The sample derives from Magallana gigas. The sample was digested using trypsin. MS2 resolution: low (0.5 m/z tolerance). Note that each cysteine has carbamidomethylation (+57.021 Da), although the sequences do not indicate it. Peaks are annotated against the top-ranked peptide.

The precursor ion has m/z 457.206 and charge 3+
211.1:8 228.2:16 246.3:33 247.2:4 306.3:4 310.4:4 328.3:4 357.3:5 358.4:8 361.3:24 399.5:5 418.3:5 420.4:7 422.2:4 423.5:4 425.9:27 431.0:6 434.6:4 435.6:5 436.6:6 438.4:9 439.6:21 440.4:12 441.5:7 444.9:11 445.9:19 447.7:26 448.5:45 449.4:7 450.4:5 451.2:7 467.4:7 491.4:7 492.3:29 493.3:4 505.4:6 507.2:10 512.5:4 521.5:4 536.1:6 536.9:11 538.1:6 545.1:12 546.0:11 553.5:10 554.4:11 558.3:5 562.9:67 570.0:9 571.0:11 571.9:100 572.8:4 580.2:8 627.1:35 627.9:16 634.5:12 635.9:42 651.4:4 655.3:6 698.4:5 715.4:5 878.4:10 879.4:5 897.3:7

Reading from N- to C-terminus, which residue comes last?
Residue: arginine (R).

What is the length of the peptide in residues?
Residues: 11.

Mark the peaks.
246.3 (y(2)), 361.3 (y(3)), 492.3 (y(4)), 655.3 (y(5)), 328.3 (y(5)++), 507.2 (y(8)++), 571.9 (y(9)++), 635.9 (y(10)++), 228.2 (b(2)), 357.3 (b(3)), 715.4 (b(6)), 358.4 (b(6)++), 878.4 (b(7)), 439.6 (b(7)++), 505.4 (b(8)++), 562.9 (b(9)++), 211.1 (b(2)-NH3), 467.4 (b(4)-H2O), 698.4 (b(6)-NH3), 493.3 (y(4) iso1), 879.4 (b(7) iso1)

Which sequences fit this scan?
VQEKDDYMDAR
Chance of being right: 0.99

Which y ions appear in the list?
y2, y3, y4, y5, y8, y9 and y10.

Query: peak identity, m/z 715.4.
m/z 715.4 is b(6): the first 6 residues (VQEKDD), charge 1+.